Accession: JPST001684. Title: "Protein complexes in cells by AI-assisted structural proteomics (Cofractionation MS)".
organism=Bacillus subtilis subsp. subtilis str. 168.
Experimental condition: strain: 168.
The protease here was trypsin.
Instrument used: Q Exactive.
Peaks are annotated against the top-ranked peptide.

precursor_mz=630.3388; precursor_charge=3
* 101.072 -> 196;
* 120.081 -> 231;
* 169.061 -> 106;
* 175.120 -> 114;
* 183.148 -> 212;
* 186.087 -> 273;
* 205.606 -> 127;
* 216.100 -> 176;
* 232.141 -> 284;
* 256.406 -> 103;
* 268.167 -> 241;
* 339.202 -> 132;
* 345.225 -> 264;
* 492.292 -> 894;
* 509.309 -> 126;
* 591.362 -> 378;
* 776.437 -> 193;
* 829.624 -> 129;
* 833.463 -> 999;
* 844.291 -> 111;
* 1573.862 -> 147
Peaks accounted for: 175.120 y1 +R; 232.141 y2 +G; 345.225 y3 +L; 492.292 y4 +F; 591.362 y5 +V; 776.437 y7 +GQ; 833.463 y8 +G; 268.167 b3 +LGP; 509.309 b5 +LQ; 186.087 internal GQ; 216.100 internal QS; 339.202 internal PLQ; 101.072 immonium Q; 120.081 immonium F
Best candidate: LGPLQFGQSQGGQVFLGR (prob. 0.99)
PTMs: none
Formula: C85H133N25O24
Explained intensity: 83%
Backbone bonds with an ion: 9 of 17
Organism: Bacillus subtilis